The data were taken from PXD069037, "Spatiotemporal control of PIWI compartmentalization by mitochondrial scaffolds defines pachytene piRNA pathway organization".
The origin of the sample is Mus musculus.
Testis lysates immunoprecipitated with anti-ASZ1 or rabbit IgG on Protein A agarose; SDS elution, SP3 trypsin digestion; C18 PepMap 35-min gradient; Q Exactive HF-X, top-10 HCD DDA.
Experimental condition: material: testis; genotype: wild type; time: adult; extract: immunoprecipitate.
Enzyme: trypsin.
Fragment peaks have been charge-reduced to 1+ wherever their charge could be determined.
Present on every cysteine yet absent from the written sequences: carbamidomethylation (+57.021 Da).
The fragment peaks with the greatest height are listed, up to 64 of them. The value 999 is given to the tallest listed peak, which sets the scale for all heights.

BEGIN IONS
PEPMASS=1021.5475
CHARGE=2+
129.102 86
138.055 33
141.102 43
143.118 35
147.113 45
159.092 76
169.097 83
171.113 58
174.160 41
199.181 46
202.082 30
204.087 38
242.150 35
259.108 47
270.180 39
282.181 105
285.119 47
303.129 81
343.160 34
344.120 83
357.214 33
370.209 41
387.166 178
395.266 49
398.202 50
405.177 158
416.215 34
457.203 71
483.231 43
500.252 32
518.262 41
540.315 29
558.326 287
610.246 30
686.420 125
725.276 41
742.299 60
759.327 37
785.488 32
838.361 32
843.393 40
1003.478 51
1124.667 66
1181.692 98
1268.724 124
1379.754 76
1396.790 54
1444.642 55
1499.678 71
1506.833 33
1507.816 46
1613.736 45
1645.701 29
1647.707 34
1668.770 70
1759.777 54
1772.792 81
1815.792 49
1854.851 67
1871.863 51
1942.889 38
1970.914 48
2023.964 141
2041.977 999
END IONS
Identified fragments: y1 +K = 147.113, y6 = 558.326, y7 +K = 686.420, y8 +V = 785.488, y11 +PEL = 1124.667, y12 +G = 1181.692, y13 +S = 1268.724, y14 +Q = 1396.790, b3 +EFQ = 405.177, b4 +L = 518.262, y1-H2O = 129.102, y6-H2O = 540.315, y14-NH3 = 1379.754, y15-H2O = 1506.833, y15-NH3 = 1507.816, b2-H2O = 259.108, b3-H2O = 387.166, b4-H2O = 500.252, b7-H2O = 843.393, internal QLQ = 370.209
Candidate sequences:
1. EFQLQQSGPELVKPGASVK [99%]
Elemental formula: C91H148N24O29; Theoretical neutral mass: 2041.0844 Da; Explained intensity: 33%; Cleavages seen: 10 of 18; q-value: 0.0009; Observed mass: 2041.080 Da; Cleavage: one end was not made by the enzyme